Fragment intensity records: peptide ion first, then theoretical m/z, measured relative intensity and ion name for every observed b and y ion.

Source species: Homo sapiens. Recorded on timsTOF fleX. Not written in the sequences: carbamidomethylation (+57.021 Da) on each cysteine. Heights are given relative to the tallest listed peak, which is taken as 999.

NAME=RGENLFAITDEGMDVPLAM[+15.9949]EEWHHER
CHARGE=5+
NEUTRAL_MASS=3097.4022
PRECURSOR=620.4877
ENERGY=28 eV
304.162 : 487 [y2]
382.683 : 649 [y5++]
394.706 : 643 [b7++]
441.220 : 487 [y3]
457.215 : 281 [b4]
570.299 : 375 [b5]
717.368 : 219 [b6]
717.838 : 999 [b13++]
788.405 : 425 [b7]
901.489 : 244 [b8]
926.909 : 631 [y15++]
1002.537 : 362 [b9]
1099.468 : 250 [y18++]
1246.606 : 412 [b11]
//

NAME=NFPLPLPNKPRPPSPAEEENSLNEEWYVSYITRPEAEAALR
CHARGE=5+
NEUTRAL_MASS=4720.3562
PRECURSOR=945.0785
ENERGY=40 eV
359.171 : 545 [b3]
472.255 : 475 [b4]
569.308 : 468 [b5]
613.846 : 298 [y11++]
695.378 : 737 [y12++]
738.894 : 574 [y13++]
788.428 : 999 [y14++]
869.960 : 524 [y15++]
962.999 : 482 [y16++]
991.528 : 439 [b18++]
1012.553 : 510 [y9]
1027.521 : 390 [y17++]
1056.050 : 468 [b19++]
1092.042 : 496 [y18++]
1113.071 : 602 [b20++]
1113.601 : 326 [y10]
1149.063 : 595 [y19++]
1156.587 : 99 [b21++]
1205.605 : 524 [y20++]
1213.129 : 390 [b22++]
1249.122 : 475 [y21++]
1270.151 : 439 [b23++]
1306.143 : 468 [y22++]
1370.664 : 319 [y23++]
1399.193 : 390 [b25++]
//

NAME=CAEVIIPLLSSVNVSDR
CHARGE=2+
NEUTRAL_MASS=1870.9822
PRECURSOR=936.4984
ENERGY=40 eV
232.075 : 583 [b2]
290.146 : 477 [y2]
361.118 : 439 [b3]
377.178 : 590 [y3]
460.186 : 666 [b4]
573.270 : 999 [b5]
590.289 : 212 [y5]
686.354 : 628 [b6]
776.390 : 522 [y7]
863.422 : 500 [y8]
896.491 : 318 [b8]
1186.643 : 590 [y11]
1282.708 : 220 [b12]
1299.727 : 333 [y12]
1511.879 : 318 [y14]
//

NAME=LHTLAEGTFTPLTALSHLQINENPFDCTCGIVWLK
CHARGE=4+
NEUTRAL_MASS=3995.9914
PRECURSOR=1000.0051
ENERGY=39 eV
260.197 : 478 [y2]
446.276 : 724 [y3]
536.319 : 247 [b5]
545.345 : 302 [y4]
568.783 : 840 [y9++]
626.297 : 263 [y10++]
658.429 : 346 [y5]
691.869 : 450 [b13++]
715.450 : 148 [y6]
748.357 : 796 [y12++]
783.930 : 368 [b15++]
805.379 : 335 [y13++]
823.431 : 88 [b8]
827.446 : 373 [b16++]
875.481 : 686 [y7]
926.921 : 615 [y15++]
952.517 : 357 [b18++]
976.528 : 340 [y8]
983.464 : 280 [y16++]
1016.547 : 555 [b19++]
1071.547 : 93 [b10]
1073.089 : 417 [b20++]
1130.110 : 999 [b21++]
1136.559 : 423 [y9]
1194.632 : 280 [b22++]
1251.586 : 302 [y10]
1251.653 : 763 [b23++]
1281.684 : 165 [b12]
1373.714 : 390 [b25++]
1398.654 : 121 [y11]
1495.707 : 395 [y12]
1514.257 : 247 [y26++]
//

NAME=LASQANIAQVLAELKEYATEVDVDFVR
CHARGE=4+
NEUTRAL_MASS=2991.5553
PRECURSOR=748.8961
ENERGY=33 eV
400.219 : 254 [b4]
421.256 : 411 [y3]
425.227 : 74 [y7++]
471.256 : 344 [b5]
536.283 : 358 [y4]
540.272 : 805 [y9++]
575.791 : 214 [y10++]
585.299 : 317 [b6]
635.351 : 190 [y5]
698.383 : 190 [b7]
750.378 : 999 [y6]
769.420 : 40 [b8]
785.891 : 217 [y13++]
840.470 : 307 [b16++]
842.433 : 297 [y14++]
849.446 : 678 [y7]
897.479 : 197 [b9]
906.954 : 237 [y15++]
922.002 : 150 [b17++]
942.473 : 234 [y16++]
957.520 : 254 [b18++]
978.489 : 167 [y8]
996.547 : 254 [b10]
999.015 : 197 [y17++]
1008.044 : 277 [b19++]
1048.549 : 324 [y18++]
1072.565 : 170 [b20++]
1079.537 : 137 [y9]
1109.631 : 147 [b11]
1180.668 : 97 [b12]
1309.711 : 187 [b13]
1313.637 : 194 [y11]
1422.795 : 194 [b14]
//

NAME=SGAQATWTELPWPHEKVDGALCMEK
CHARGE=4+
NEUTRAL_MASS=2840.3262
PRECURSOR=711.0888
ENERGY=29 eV
216.098 : 154 [b3]
276.155 : 53 [y2]
340.659 : 125 [y5++]
344.156 : 239 [b4]
404.688 : 55 [y7++]
407.196 : 49 [y3]
415.194 : 400 [b5]
462.202 : 64 [y8++]
511.736 : 74 [y9++]
516.241 : 450 [b6]
567.227 : 49 [y4]
575.783 : 120 [y10++]
640.305 : 207 [y11++]
680.311 : 14 [y5]
702.321 : 231 [b7]
708.834 : 90 [y12++]
751.348 : 80 [y6]
757.361 : 448 [y13++]
803.368 : 103 [b8]
808.369 : 142 [y7]
846.394 : 64 [b15++]
850.400 : 163 [y14++]
898.927 : 999 [y15++]
910.442 : 90 [b16++]
923.396 : 195 [y8]
932.411 : 518 [b9]
955.469 : 202 [y16++]
959.976 : 111 [b17++]
1017.489 : 64 [b18++]
1019.990 : 270 [y17++]
1022.465 : 37 [y9]
1045.495 : 178 [b10]
1046.000 : 99 [b19++]
1070.514 : 280 [y18++]
1142.548 : 42 [b11]
1150.559 : 13 [y10]
1163.553 : 60 [y19++]
1214.077 : 79 [y20++]
1249.596 : 36 [y21++]
1328.627 : 75 [b12]
//

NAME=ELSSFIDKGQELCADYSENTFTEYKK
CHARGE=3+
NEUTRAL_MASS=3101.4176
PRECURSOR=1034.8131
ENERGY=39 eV
567.314 : 634 [y4]
617.801 : 795 [b11++]
668.361 : 322 [y5]
677.350 : 634 [b6]
754.359 : 677 [b13++]
815.430 : 494 [y6]
928.922 : 999 [b16++]
1036.959 : 666 [b18++]
1159.563 : 634 [y9]
1246.595 : 526 [y10]
1270.087 : 859 [y21++]
1333.084 : 999 [b23++]
1409.658 : 548 [y11]
//

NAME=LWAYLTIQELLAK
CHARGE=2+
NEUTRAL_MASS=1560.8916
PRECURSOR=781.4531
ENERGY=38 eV
300.171 : 708 [b2]
331.234 : 430 [y3]
371.208 : 612 [b3]
444.318 : 266 [y4]
534.271 : 424 [b4]
573.361 : 272 [y5]
647.355 : 406 [b5]
701.419 : 999 [y6]
748.403 : 218 [b6]
814.503 : 412 [y7]
861.487 : 145 [b7]
915.551 : 551 [y8]
989.545 : 91 [b8]
1028.635 : 690 [y9]
1118.588 : 291 [b9]
1191.698 : 781 [y10]
1231.672 : 400 [b10]
1262.735 : 436 [y11]
//

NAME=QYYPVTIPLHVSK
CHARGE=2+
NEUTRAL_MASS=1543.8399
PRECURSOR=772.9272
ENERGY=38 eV
292.129 : 324 [b2]
455.193 : 521 [b3]
470.272 : 122 [y4]
552.245 : 138 [b4]
583.356 : 89 [y5]
651.314 : 178 [b5]
680.409 : 338 [y6]
752.361 : 78 [b6]
793.493 : 100 [y7]
865.445 : 116 [b7]
894.541 : 310 [y8]
993.609 : 310 [y9]
1090.662 : 999 [y10]
1212.641 : 149 [b10]
1253.725 : 251 [y11]
//

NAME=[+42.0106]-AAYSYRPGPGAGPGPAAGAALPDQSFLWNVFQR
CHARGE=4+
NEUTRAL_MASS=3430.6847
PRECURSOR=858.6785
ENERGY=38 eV
348.155 : 430 [b3]
435.187 : 399 [b4]
450.246 : 74 [y3]
454.717 : 781 [b8++]
481.764 : 622 [y7++]
549.314 : 53 [y4]
555.298 : 999 [y8++]
595.783 : 361 [b12++]
598.251 : 494 [b5]
644.309 : 303 [b13++]
663.357 : 478 [y5]
672.820 : 175 [b14++]
754.352 : 430 [b6]
768.883 : 457 [y12++]
792.384 : 356 [b17++]
820.894 : 367 [b18++]
825.425 : 430 [y13++]
849.437 : 718 [y6]
851.405 : 303 [b7]
860.944 : 287 [y14++]
891.932 : 457 [b20++]
908.426 : 287 [b8]
924.973 : 122 [y16++]
960.492 : 340 [y17++]
962.521 : 207 [y7]
1044.537 : 494 [y19++]
1062.500 : 138 [b10]
1109.589 : 404 [y8]
1118.543 : 122 [b24++]
1121.574 : 313 [y21++]
1133.537 : 319 [b11]
1190.559 : 292 [b12]
1196.621 : 399 [y9]
1214.114 : 138 [y24++]
1324.680 : 313 [y10]
1344.633 : 197 [b14]
1441.686 : 340 [b15]
1536.759 : 218 [y12]
//

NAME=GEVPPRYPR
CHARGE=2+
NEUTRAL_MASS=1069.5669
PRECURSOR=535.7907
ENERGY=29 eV
272.172 : 173 [y2]
286.140 : 74 [b3]
383.193 : 144 [b4]
435.235 : 173 [y3]
591.336 : 84 [y4]
636.346 : 234 [b6]
688.389 : 407 [y5]
785.442 : 999 [y6]
799.410 : 263 [b7]
884.510 : 62 [y7]
896.462 : 255 [b8]
//

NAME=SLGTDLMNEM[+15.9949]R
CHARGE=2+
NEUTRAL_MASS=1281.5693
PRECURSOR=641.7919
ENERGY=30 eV
258.145 : 999 [b3]
451.197 : 595 [y3]
474.219 : 648 [b5]
565.240 : 351 [y4]
696.280 : 938 [y5]
718.344 : 336 [b7]
924.391 : 656 [y7]
1025.439 : 267 [y8]
1082.460 : 389 [y9]
//

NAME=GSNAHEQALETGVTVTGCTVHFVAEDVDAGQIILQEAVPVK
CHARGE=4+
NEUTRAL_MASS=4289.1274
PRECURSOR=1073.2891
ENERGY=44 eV
246.181 : 531 [y2]
343.234 : 552 [y3]
442.302 : 538 [y4]
513.340 : 475 [y5]
555.350 : 810 [y10++]
598.271 : 650 [b12++]
642.382 : 468 [y6]
647.805 : 587 [b13++]
747.863 : 538 [b15++]
770.441 : 328 [y7]
883.525 : 699 [y8]
908.422 : 482 [b9]
996.609 : 999 [y9]
1075.500 : 245 [b21++]
1109.693 : 517 [y10]
1198.569 : 377 [b23++]
1234.087 : 608 [b24++]
1294.773 : 70 [y12]
1298.609 : 622 [b25++]
1356.122 : 398 [b26++]
1494.718 : 182 [b15]
1591.228 : 259 [b31++]
//